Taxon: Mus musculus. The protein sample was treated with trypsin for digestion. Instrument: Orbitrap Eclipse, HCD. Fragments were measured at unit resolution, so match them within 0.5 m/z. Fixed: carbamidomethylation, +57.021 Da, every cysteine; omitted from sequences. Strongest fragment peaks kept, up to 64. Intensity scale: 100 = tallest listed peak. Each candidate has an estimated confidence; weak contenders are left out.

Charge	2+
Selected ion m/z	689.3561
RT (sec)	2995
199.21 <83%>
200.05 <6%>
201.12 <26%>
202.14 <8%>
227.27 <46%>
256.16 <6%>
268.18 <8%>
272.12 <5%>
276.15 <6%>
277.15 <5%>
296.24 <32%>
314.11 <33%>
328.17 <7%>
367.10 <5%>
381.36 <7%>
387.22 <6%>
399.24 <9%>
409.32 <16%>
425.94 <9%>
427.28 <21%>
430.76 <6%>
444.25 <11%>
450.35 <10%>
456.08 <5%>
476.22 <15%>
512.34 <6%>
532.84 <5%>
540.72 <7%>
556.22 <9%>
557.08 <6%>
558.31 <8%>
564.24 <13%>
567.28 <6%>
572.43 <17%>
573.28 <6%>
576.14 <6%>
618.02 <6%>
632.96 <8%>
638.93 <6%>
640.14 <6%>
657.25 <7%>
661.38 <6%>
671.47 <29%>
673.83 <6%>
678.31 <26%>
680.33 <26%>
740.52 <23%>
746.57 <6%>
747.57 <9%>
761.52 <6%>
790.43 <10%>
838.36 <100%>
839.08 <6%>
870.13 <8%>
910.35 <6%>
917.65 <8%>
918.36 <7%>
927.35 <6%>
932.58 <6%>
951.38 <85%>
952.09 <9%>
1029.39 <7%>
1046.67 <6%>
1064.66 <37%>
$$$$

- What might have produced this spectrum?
  ILSLICNNSSEK (99%)

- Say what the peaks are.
  276.15,y2
450.35,y4
564.24,y5
678.31,y6
838.36,y7
951.38,y8
476.22,y8++
1064.66,y9
532.84,y9++
632.96,y11++
227.27,b2
314.11,b3
427.28,b4
661.38,y6-NH3
296.24,b3-H2O
409.32,b4-H2O
910.35,b8-H2O
199.21,a2
399.24,a4
512.34,a5
680.33,parent-H2O++

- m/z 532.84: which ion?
  For m/z 532.84, the assignment is y9++: the last 9 residues (LICNNSSEK), charge 2+.

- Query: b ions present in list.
  b2, b3 and b4.